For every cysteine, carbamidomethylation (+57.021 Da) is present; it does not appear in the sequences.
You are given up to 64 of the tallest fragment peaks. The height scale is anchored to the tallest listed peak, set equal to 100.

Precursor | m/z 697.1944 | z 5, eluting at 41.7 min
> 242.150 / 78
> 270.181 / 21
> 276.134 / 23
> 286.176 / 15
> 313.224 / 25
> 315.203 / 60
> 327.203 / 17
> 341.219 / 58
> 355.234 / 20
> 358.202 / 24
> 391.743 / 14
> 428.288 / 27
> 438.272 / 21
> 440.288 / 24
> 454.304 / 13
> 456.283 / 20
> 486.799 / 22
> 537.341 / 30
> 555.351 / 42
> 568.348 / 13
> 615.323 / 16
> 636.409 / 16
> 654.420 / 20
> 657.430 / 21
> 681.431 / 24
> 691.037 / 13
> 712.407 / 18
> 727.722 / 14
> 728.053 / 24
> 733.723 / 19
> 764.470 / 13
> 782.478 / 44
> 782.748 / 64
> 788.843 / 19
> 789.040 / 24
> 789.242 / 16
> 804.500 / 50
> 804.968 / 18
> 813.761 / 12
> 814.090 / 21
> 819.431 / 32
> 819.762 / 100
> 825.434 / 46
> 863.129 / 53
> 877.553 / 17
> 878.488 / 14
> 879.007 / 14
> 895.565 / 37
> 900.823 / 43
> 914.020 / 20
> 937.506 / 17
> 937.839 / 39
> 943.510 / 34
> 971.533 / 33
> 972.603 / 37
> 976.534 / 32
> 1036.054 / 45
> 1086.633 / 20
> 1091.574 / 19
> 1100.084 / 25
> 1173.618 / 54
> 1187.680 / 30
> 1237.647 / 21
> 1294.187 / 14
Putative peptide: TLAGLVVQLLQFQEDAFGKHVTNPAFTKLPAK (confidence 0.99)
PTMs: none; Molecular formula: C162H257N41O44; Monoisotopic mass: 3480.9133 Da; Backbone bonds with an ion: 22 of 31; Protein's organism: Homo sapiens; Measured neutral mass: 3480.936 Da
Peak identities:
242.150: int. QL
270.181: y5-NH3++
276.134: int. QF
286.176: b3
315.203: y3
327.203: int. VVQ
341.219: int. VQL
355.234: int. QLL
428.288: y4
438.272: y8++
440.288: int. LVVQ
454.304: int. VQLL
456.283: b5
486.799: y9++
537.341: b6-H2O
555.351: b6
636.409: b7-H2O
654.420: b7
657.430: y6
691.037: y19+++
712.407: y13++
733.723: y20+++
764.470: b8-H2O
782.478: b8
782.748: y21+++
804.500: y7
804.968: y15++
825.434: y22+++
863.129: y23+++
877.553: b9-H2O
895.565: b9
900.823: y24+++
914.020: y17++
943.510: y25+++
971.533: y18++
976.534: y26+++
1036.054: y19++
1086.633: y10
1091.574: y20-NH3++
1100.084: y20++
1173.618: y21++
1187.680: y11
1237.647: y22++
1294.187: y23++

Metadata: The sample analysed here came from Homo sapiens. The protease used was trypsin. Fragmentation used: HCD.